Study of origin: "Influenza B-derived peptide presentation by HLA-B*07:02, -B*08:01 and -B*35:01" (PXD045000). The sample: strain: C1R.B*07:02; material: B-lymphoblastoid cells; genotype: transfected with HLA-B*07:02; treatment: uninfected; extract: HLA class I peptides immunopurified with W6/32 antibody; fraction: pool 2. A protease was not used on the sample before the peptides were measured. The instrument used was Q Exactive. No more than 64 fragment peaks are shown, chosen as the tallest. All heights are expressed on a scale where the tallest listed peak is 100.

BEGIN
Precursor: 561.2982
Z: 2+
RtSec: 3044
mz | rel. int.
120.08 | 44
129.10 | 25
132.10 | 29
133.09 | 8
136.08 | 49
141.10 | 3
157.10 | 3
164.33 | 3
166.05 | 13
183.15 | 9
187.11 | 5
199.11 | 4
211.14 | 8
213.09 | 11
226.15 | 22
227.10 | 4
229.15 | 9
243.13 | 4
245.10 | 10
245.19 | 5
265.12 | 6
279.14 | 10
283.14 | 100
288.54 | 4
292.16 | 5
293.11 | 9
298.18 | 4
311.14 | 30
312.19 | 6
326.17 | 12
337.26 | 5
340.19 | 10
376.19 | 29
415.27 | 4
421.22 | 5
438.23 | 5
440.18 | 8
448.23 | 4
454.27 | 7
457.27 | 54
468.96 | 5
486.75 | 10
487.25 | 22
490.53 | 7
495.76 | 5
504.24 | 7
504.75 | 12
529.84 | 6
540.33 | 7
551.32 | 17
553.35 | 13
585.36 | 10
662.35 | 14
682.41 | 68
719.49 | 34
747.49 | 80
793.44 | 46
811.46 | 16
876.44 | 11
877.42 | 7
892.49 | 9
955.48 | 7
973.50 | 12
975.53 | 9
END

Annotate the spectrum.
132.10 (y1 +L), 245.19 (y2 +L), 457.27 (y4 +PD), 585.36 (y5 +K), 682.41 (y6 +P), 811.46 (y7 +E), 311.14 (b2 +FY), 440.18 (b3 +E), 877.42 (b7), 793.44 (y7-H2O), 486.75 (b8-H2O²⁺), 283.14 (a2), 199.11 (internal EP-CO), 213.09 (internal PD), 226.15 (internal PK), 227.10 (internal EP), 265.12 (internal YE-CO), 293.11 (internal YE), 326.17 (internal PDL), 454.27 (internal KPDL), 551.32 (internal PKPDL), 136.08 (immonium Y)

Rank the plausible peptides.
FYEPKPDLL, probability 0.99